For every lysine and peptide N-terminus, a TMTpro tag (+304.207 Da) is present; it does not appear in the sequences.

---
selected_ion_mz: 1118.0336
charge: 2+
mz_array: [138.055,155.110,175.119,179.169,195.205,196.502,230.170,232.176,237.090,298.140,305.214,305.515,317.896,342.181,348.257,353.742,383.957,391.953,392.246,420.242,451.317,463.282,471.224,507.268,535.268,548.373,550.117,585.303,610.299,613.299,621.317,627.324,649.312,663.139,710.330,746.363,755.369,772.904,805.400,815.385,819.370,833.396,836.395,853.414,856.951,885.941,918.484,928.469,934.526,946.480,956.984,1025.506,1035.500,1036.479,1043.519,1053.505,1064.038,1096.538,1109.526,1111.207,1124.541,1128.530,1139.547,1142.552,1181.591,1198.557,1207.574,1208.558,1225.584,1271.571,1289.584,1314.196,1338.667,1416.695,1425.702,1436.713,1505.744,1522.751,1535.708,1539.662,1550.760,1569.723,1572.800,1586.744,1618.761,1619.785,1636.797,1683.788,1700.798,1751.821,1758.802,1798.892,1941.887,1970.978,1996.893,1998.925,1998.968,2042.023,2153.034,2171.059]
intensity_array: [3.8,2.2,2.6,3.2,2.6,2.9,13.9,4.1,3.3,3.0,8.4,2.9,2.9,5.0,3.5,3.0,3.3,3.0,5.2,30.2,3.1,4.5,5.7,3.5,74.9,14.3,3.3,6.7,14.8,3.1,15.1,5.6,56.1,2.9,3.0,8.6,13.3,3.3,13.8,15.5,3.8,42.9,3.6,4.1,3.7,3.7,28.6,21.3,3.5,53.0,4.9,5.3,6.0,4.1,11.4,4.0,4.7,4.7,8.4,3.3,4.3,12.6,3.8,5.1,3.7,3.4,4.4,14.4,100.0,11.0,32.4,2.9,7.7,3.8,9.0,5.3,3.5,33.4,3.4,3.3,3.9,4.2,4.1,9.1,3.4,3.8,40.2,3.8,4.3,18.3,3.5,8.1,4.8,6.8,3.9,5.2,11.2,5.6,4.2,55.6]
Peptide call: DDNPSLPPFERPEAEAM[+15.9949]
Assignment confidence: 99%
Other possibilities: n/a
Modified residues: oxidation on M17; Error: +1.8 ppm; Bonds covered: 11 of 16; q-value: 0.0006; Species: Mus musculus; Termini: one end was not made by the enzyme
Fragment annotation:
237.090 → y_2
819.370 → y_7
1289.584 → y_11
1586.744 → y_14
1700.798 → y_15
420.242 → b_1
535.268 → b_2
649.312 → b_3
746.363 → b_4
833.396 → b_5
946.480 → b_6
1416.695 → b_10
1572.800 → b_11
1798.892 → b_13
1998.968 → b_15
1035.500 → b_16^2
755.369 → y_7-CH4SO
1128.530 → y_10-CH4SO
1225.584 → y_11-CH4SO
1271.571 → y_11-H2O
1338.667 → y_12-CH4SO
1425.702 → y_13-CH4SO
1522.751 → y_14-CH4SO
1569.723 → y_14-NH3
1636.797 → y_15-CH4SO
1751.821 → y_16-CH4SO
815.385 → b_5-H2O
928.469 → b_6-H2O
392.246 → a_1
507.268 → a_2
621.317 → a_3
805.400 → a_5
918.484 → a_6
1970.978 → a_15
1109.526 → p-NH3^2
298.140 → internal PEA
342.181 → internal PPF
471.224 → internal PPFE
627.324 → internal PPFER
305.214 → cleaved tag

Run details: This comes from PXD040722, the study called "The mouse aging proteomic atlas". Taxonomy: Mus musculus. Sample details: strain: C57BL/6J; genotype: wild type; mixed in run: ages 6, 15, 24 and 30 months. Proteolytic enzyme: trypsin. The instrument used was Orbitrap Fusion Lumos.